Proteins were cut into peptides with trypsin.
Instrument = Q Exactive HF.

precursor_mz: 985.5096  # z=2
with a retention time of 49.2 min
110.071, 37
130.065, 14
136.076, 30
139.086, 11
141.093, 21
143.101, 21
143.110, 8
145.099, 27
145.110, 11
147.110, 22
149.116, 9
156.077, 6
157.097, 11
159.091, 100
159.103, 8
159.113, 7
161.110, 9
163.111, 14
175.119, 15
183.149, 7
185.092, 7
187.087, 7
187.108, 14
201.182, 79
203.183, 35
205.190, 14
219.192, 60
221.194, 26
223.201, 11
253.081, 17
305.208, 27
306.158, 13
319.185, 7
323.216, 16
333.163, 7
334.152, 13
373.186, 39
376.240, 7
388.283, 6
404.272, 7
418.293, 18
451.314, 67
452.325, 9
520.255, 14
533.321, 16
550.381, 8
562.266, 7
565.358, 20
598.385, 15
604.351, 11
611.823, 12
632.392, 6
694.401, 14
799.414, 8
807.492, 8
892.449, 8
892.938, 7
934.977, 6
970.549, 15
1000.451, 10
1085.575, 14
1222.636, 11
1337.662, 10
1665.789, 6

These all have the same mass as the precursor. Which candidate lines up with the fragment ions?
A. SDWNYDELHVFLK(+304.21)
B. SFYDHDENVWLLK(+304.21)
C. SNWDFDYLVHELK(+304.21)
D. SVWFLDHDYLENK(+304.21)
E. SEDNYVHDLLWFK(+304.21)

D. The b and y ions that match come to 1 for A, 1 for B, 1 for C, 15 for D and 2 for E.

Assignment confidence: 90%
Fragment matches:
m/z 451.314: y1 +K(+304.21)
m/z 565.358: y2 +N
m/z 694.401: y3 +E
m/z 807.492: y4 +L
m/z 970.549: y5 +Y
m/z 1085.575: y6 +D
m/z 1222.636: y7 +H
m/z 611.823: y7++
m/z 1337.662: y8 +D
m/z 799.414: y10++ +FL
m/z 892.449: y11++ +W
m/z 187.108: b2 +SV
m/z 373.186: b3 +W
m/z 520.255: b4 +F
m/z 1000.451: b8
m/z 159.113: a2
m/z 562.266: WFLD internal
m/z 110.071: immonium H
m/z 136.076: immonium Y
m/z 159.091: immonium W